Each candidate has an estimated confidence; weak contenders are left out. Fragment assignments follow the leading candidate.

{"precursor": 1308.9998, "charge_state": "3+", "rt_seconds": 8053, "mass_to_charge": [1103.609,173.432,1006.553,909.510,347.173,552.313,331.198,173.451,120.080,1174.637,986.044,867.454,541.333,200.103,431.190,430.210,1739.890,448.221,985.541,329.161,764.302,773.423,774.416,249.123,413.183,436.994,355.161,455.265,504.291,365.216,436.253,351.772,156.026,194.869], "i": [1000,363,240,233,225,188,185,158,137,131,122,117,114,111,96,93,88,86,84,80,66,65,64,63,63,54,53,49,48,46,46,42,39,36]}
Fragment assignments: y11 1103.609; y10 1006.553; y9 909.510; b3 347.173; y11(2+) 552.313; y3 331.198; imm. F 120.080; y12 1174.637; y21(2+) iso1 986.044; y5 541.333; b2 200.103; b4-NH3 431.190; b4-H2O 430.210; b4 448.221; y21(2+) 985.541; b3-H2O 329.161; int(FT) 249.123; int(PPAV) 365.216
Best hit: QAFTPSSTMMEVFLQEKPPAVATSTAAPPPPSSPLPSK (0.90)
Modified residues: none | Molecular formula: C176H278N42O55S2 | Intensity explained: 71% | Backbone bonds with an ion: 10 of 37 | Observed mass: 3923.978 Da

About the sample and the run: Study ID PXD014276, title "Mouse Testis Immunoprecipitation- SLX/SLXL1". Taxonomy: Mus musculus. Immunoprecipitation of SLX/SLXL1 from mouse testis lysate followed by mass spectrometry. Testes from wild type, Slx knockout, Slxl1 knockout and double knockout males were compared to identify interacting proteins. Recorded for this sample: material: testis lysate; treatment: SLX/SLXL1 antibody immunoprecipitation. The peptides come from proteins digested with trypsin. Fragmentation was done with HCD.